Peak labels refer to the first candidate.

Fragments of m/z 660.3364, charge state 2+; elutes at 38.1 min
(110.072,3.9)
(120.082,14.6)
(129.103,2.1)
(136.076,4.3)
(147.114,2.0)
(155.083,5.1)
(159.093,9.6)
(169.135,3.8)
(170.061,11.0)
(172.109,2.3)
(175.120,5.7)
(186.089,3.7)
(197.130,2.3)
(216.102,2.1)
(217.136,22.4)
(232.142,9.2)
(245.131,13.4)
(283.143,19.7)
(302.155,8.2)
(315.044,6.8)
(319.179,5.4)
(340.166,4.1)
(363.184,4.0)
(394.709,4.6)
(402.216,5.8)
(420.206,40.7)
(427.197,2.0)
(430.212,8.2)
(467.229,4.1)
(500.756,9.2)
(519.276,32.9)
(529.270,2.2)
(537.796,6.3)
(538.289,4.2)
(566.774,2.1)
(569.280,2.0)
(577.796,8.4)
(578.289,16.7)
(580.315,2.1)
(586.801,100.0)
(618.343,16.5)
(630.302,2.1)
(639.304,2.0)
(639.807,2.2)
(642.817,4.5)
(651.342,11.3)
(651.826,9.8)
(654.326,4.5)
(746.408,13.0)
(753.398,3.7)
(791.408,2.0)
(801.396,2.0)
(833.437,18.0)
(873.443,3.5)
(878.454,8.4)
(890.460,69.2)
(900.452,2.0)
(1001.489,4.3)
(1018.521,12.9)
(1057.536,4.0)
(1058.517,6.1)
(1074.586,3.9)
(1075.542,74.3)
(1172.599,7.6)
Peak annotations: 120.082: F immonium | 155.083: internal PG | 175.120: y1+ | 186.089: internal GQ | 216.102: internal SQ | 217.136: a2+ | 232.142: y2+ | 245.131: b2+ | 283.143: internal PGQ | 302.155: b3+ | 340.166: internal PGQG | 363.184: y3+ | 402.216: a4+ | 420.206: y4+ | 427.197: internal PGQGS | 430.212: b4+ | 500.756: y10-H2O++ | 519.276: y5+ | 529.270: y11-H2O++ | 577.796: y12-H2O++ | 578.289: y12-NH3++ | 586.801: y12++ | 618.343: y6+ | 651.826: precursor-NH3++ | 746.408: y7+ | 801.396: b8+ | 833.437: y8+ | 890.460: y9+ | 1001.489: y10-NH3+ | 1018.521: y10+ | 1057.536: y11-H2O+ | 1058.517: y11-NH3+ | 1075.542: y11+ | 1172.599: y12+
Sequences that fit: {"FPGQGSQVVGMGR": "firm"}
PTMs: none | Elemental formula: C56H90N18O17S | Precursor mass error: +9.9 ppm | Explained intensity: 82% | Bonds covered: 12 of 12

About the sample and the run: Sample species: Homo sapiens. Fragmentation by HCD.